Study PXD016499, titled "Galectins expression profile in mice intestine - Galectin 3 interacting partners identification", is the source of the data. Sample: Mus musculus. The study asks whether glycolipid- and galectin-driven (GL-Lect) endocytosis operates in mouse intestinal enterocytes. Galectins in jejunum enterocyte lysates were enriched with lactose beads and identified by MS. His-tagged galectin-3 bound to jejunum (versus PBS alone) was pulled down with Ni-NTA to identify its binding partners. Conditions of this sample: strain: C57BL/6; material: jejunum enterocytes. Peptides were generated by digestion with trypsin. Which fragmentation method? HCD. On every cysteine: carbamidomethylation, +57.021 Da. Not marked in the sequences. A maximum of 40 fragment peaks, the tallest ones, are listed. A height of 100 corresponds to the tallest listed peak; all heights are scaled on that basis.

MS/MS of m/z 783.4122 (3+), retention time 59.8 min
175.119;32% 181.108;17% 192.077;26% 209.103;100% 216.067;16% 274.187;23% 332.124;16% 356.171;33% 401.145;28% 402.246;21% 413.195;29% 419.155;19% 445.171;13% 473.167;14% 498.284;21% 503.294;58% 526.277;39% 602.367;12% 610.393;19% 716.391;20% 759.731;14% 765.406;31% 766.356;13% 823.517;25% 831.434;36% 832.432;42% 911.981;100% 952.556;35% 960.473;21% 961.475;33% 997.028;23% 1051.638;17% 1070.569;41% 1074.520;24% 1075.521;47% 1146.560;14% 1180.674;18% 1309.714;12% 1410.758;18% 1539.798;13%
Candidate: AHFGLPSVETEEVEGRPPIGVK
Assignment confidence: secure
Modifications: none | Formula: C105H166N28O33 | Calculated mass: 2347.2172 Da | Error: -1.0 ppm | Intensity explained: 51% | Bond coverage: 13 of 21 | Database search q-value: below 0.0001 | Taxon: Mus musculus | Observed mass: 2347.215 Da
Assignments:
175.119;32%[?] 181.108;17%[a2] 192.077;26%[?] 209.103;100%[b2] 216.067;16%[?] 274.187;23%[?] 332.124;16%[?] 356.171;33%[b3] 401.145;28%[?] 402.246;21%[?] 413.195;29%[b4] 419.155;19%[?] 445.171;13%[?] 473.167;14%[?] 498.284;21%[a5] 503.294;58%[?] 526.277;39%[b5] 602.367;12%[?] 610.393;19%[y6] 716.391;20%[?] 759.731;14%[y21+++] 765.406;31%[?] 766.356;13%[?] 823.517;25%[y8] 831.434;36%[?] 832.432;42%[?] 911.981;100%[y17++] 952.556;35%[y9] 960.473;21%[?] 961.475;33%[?] 997.028;23%[y19++] 1051.638;17%[y10] 1070.569;41%[y20++] 1074.520;24%[?] 1075.521;47%[?] 1146.560;14%[?] 1180.674;18%[y11] 1309.714;12%[y12] 1410.758;18%[y13] 1539.798;13%[y14]